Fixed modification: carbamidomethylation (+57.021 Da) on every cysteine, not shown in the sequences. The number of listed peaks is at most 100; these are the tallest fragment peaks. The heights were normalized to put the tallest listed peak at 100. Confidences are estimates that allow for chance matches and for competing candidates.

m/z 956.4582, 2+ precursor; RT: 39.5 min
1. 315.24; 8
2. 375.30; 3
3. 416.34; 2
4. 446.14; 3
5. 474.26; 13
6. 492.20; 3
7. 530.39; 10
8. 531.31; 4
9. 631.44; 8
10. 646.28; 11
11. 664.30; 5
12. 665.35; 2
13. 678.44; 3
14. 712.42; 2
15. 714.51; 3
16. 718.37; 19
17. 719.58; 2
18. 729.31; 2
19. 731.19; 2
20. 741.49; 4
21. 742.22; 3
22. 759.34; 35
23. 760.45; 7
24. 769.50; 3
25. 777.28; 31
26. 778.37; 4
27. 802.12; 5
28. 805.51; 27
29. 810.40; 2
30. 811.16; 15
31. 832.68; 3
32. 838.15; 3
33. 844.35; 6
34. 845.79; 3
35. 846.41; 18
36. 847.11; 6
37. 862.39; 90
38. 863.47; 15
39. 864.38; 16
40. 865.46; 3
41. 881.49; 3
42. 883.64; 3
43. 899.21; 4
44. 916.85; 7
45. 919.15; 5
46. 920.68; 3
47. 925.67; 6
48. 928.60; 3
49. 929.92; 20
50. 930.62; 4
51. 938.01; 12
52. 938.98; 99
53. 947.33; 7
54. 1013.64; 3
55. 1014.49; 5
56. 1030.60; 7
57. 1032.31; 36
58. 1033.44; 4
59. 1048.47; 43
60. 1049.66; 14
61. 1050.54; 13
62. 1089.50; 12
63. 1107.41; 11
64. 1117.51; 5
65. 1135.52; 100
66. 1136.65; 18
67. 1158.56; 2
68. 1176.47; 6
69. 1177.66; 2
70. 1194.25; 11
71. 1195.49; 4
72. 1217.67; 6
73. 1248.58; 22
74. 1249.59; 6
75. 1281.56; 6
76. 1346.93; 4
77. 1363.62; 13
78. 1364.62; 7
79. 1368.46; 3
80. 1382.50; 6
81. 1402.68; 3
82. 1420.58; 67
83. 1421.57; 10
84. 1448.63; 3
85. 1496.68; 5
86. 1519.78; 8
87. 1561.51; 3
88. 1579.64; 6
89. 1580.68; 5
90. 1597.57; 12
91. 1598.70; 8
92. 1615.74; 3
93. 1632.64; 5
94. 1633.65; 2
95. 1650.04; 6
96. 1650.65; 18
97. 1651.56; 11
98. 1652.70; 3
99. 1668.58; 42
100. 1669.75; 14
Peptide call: GYATVGDISWGSSTNTAPK (prob. 0.99)
Formula: C83H126N22O30; Intensity explained: 68%; Bond coverage: 15 of 18; Observed mass: 1910.902 Da
Matched peaks: y3 = 315.24 | y4 = 416.34 | b5-H2O = 474.26 | b5 = 492.20 | y5 = 530.39 | y6 = 631.44 | b7-H2O = 646.28 | b7 = 664.30 | b7 isotope = 665.35 | y7 = 718.37 | b8-H2O = 759.34 | b8 = 777.28 | b8 isotope = 778.37 | y8 = 805.51 | y16^2+ = 811.16 | y9-H2O = 844.35 | b9-H2O or y17^2+ = 846.41 | y9 = 862.39 | y9 isotope = 863.47 | b9 = 864.38 | b9 isotope = 865.46 | y10 = 1048.47 | y10 isotope = 1049.66 | b11-H2O = 1089.50 | b11 = 1107.41 | y11-H2O = 1117.51 | y11 = 1135.52 | y11 isotope = 1136.65 | b12-H2O = 1176.47 | b12-H2O isotope = 1177.66 | y12 = 1248.58 | y12 isotope = 1249.59 | b13 = 1281.56 | y13 = 1363.62 | b14 = 1382.50 | y14-H2O = 1402.68 | y14 = 1420.58 | y14 isotope = 1421.57 | b15 = 1496.68 | y15 = 1519.78 | b16-H2O = 1579.64 | b16 = 1597.57 | b16 isotope = 1598.70 | b17-H2O = 1650.65 | b17-H2O isotope = 1651.56 | b17 = 1668.58 | b17 isotope = 1669.75

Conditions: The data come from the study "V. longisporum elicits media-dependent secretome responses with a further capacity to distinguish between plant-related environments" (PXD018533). The origin of the sample is Verticillium longisporum. The study compares the secreted proteins (exoproteome) of the vascular plant pathogen Verticillium longisporum grown in different media, including non-plant media, pectin-rich simulated xylem medium and xylem sap extracted from Brassica napus. Pre-grown mycelium was shifted into each medium for four days, and supernatant proteins were analysed by gel-based label-free LC-MS/MS. Experimental condition: strain: Vl43; material: culture supernatant (exoproteome); medium: simulated xylem medium; time: 4 days in test medium after 4 days pre-culture. The protein sample was treated with trypsin for digestion. The instrument was LTQ Orbitrap Velos, and the fragmentation method was CID. Fragments were measured at unit resolution, so match them within 0.5 m/z.